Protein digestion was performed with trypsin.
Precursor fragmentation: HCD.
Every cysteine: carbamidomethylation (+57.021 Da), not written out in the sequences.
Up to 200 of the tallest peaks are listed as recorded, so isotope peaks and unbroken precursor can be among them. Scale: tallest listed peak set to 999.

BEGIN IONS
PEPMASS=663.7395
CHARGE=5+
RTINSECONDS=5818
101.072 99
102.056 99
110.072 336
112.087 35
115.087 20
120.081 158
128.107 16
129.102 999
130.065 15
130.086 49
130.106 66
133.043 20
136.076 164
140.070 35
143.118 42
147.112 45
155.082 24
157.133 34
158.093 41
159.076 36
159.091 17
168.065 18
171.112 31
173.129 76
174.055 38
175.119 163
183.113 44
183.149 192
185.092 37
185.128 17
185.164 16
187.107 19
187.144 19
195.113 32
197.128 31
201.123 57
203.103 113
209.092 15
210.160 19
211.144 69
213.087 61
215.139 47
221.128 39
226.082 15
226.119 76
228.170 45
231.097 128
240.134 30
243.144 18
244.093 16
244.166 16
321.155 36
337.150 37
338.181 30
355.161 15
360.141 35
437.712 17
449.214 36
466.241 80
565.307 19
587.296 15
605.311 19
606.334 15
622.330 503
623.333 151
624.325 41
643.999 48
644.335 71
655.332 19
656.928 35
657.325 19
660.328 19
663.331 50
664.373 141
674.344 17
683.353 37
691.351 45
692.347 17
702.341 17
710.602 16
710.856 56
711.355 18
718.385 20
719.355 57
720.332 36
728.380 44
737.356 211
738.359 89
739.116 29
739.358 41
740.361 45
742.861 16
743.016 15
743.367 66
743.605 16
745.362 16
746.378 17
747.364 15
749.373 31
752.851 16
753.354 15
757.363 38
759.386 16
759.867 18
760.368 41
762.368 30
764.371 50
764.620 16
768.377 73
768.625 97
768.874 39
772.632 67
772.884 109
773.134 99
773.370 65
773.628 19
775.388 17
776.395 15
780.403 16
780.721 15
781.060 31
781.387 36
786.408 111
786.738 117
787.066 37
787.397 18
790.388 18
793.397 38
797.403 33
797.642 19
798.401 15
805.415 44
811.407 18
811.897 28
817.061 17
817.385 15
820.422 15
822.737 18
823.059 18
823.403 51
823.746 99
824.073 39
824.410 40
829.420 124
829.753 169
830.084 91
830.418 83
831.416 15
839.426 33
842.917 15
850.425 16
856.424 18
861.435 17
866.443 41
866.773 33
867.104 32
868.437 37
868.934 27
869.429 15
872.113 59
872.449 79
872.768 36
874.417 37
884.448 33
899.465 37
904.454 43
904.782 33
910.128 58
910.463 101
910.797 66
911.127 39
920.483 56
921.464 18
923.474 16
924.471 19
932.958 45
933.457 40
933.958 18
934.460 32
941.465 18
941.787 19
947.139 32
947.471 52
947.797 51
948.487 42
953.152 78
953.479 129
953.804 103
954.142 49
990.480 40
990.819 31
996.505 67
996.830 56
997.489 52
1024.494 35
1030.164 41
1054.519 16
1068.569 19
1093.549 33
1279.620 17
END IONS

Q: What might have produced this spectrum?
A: KVTEENKELANELRRPPLCYHN[Deamidated]GVQYR - 99%

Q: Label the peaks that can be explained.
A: imm. Q 101.072, imm. E 102.056, imm. H 110.072, imm. R-NH3 112.087, imm. C(cam) 133.043, imm. Y 136.076, y1-NH3 158.093, y1 175.119, b2-H2O 210.160, b2-NH3 211.144, b2 228.170, y2-NH3 321.155, y2 338.181, TEE internal 360.141, y7(2+) 437.712, y3-NH3 449.214, y3 466.241, y4 565.307, y5 622.330, y5 13C 623.333, y15(3+) 643.999, y15(3+) 13C 644.335, prec-NH3(5+) 660.328, y6-NH3 720.332, y6 737.356, y6 13C 738.359, y6 13C2 739.358, y12(2+) 752.851, y12(2+) 13C 753.354, y19(3+) 786.408, y19(3+) 13C 786.738, y19(3+) 13C2 787.066, y19(3+) 13C3 787.397, y20(3+) 829.420, y20(3+) 13C 829.753, y20(3+) 13C2 830.084, y20(3+) 13C3 830.418, y21(3+) 872.113, y21(3+) 13C 872.449, y7 874.417, y22(3+) 910.128, y22(3+) 13C 910.463, y22(3+) 13C2 910.797, y22(3+) 13C3 911.127, b8-NH3 941.465, y23(3+) 953.152, y23(3+) 13C 953.479

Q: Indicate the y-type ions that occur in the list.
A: y1, y2, y3, y4, y5, y6, y7, y12, y15, y19, y20, y21, y22 and y23.